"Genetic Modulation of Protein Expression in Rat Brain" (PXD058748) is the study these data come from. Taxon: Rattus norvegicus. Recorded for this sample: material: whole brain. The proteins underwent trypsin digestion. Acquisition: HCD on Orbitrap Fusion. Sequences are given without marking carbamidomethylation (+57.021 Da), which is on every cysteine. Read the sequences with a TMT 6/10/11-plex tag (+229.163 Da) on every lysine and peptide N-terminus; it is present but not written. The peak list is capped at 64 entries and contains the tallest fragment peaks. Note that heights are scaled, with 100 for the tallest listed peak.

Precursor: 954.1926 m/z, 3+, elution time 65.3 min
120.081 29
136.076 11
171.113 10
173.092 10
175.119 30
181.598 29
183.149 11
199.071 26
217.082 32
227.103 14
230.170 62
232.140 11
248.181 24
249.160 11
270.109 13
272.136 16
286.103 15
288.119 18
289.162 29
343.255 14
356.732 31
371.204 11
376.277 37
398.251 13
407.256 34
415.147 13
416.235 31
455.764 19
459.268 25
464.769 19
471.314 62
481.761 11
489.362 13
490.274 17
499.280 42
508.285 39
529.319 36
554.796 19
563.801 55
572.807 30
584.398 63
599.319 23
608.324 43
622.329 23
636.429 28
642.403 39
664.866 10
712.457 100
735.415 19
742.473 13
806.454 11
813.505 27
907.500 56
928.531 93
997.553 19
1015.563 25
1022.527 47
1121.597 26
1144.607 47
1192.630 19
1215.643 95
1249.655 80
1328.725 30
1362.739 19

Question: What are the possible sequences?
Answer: LQLQTDSEALVALGAVDTALYAVGGR
Confidence: secure, 99%

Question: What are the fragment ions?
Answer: 136.08 (imm. Y), 171.11 (internal VA), 173.09 (internal TA), 175.12 (y1), 199.07 (internal TD-H2O), 217.08 (internal TD), 230.17 (cleaved tag), 232.14 (y2), 270.11 (internal SEA-H2O), 272.14 (y3-NH3), 288.12 (internal SEA), 289.16 (y3), 343.26 (b1), 371.20 (y4-NH3), 459.27 (y5), 471.31 (b2), 584.40 (b3), 622.33 (y6), 712.46 (b4), 735.42 (y7), 806.45 (y8), 813.51 (b5), 907.50 (y9), 928.53 (b6), 997.55 (b7-H2O), 1015.56 (b7), 1022.53 (y10), 1121.60 (y11), 1144.61 (b8), 1192.63 (y12), 1215.64 (b9), 1249.66 (y13), 1328.73 (b10), 1362.74 (y14)